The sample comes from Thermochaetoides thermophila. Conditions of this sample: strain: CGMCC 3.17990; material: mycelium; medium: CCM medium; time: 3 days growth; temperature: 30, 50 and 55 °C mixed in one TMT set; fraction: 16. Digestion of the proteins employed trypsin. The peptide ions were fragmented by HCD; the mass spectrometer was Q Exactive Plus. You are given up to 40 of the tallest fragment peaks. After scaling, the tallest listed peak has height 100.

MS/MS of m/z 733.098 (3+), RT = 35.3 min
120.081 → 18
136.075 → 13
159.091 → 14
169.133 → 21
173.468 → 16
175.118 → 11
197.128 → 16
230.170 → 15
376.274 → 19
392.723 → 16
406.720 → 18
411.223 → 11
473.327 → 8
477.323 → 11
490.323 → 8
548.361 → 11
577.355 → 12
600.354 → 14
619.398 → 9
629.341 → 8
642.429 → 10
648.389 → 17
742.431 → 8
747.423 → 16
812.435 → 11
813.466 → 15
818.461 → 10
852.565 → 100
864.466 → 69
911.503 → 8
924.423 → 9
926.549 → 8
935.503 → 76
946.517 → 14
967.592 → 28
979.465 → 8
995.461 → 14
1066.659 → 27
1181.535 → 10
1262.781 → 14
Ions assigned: 175.118 y1+ +R | 642.429 y5+ | 852.565 y7+ +PL | 967.592 y8+ +D | 1066.659 y9+ +V | 1262.781 y11+ +PV | 490.323 b2+ +[TMT6plex]-IF | 577.355 b3+ +S | 648.389 b4+ +A | 864.466 b6+ +TD | 935.503 b7+ +A | 169.133 int PV-CO | 197.128 int PV | 411.223 int PVVD | 120.081 F immonium | 230.170 cleaved tag
Peptide: [TMT6plex]-IFSATDAPVVDPLIQIIR
Posterior probability: 99%
Monoisotopic mass: 2196.2721 Da; Bond coverage: 10 of 17; Protein: Cell morphogenesis protein (PAG1)-like protein (CTHT_0033360, G0S5R6); Location: 651-668; Species: Chaetomium thermophilum; Neutral mass: 2196.272 Da
Another precursor seems to contribute: [TMT6plex]-EVAAFAQFGSDLDAATK[TMT6plex], charge 3, m/z 733.73; its peaks: 376.274 y1+ | 477.323 y2+ | 548.361 y3+ | 600.354 b4+ | 619.398 y4+ | 747.423 b5+ | 818.461 b6+ | 946.517 b7+